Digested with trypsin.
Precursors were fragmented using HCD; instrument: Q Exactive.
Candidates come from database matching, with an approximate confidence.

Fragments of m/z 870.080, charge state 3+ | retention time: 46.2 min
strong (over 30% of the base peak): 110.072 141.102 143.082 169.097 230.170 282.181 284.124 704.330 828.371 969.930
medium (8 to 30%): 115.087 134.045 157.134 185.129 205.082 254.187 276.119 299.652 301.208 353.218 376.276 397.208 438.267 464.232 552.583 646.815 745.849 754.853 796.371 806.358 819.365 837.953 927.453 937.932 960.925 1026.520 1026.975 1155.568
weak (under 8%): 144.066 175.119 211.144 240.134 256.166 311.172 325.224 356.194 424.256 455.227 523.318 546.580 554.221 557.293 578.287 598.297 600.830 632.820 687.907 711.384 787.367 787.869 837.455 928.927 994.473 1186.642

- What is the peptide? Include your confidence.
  {"[TMT6plex]-AHC[Carbamidomethyl]LSEVEHDTM[Oxidation]PADLPAIAAD": 0.98}

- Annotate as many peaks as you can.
  immonium H: 110.07
y1: 134.05
y2: 205.08
cleaved tag: 230.17
internal-AIA: 256.17
y3: 276.12
internal-LPA: 282.18
internal-PAD: 284.12
b3++: 299.65
b1: 301.21
internal-PAIA: 353.22
b4++: 356.19
internal-PADL: 397.21
internal-PAIAA: 424.26
b2: 438.27
b6-H2O++: 455.23
b6++: 464.23
y6: 557.29
b8++: 578.29
b3: 598.30
b9++: 646.82
b10++: 704.33
b4: 711.38
b11-H2O++: 745.85
b11++: 754.85
b12-H2O++: 819.37
b12++: 828.37
b6: 927.45
b15-H2O++: 960.93
b15++: 969.93
b7: 1026.52
b8: 1155.57

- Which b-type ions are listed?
  b1, b2, b3, b4, b6, b7, b8, b9, b10, b11, b12 and b15.

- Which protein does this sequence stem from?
  Albumin (Alb, P07724), residues 311 to 332.

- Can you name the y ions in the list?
  y1, y2, y3 and y6.

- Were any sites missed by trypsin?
  Zero.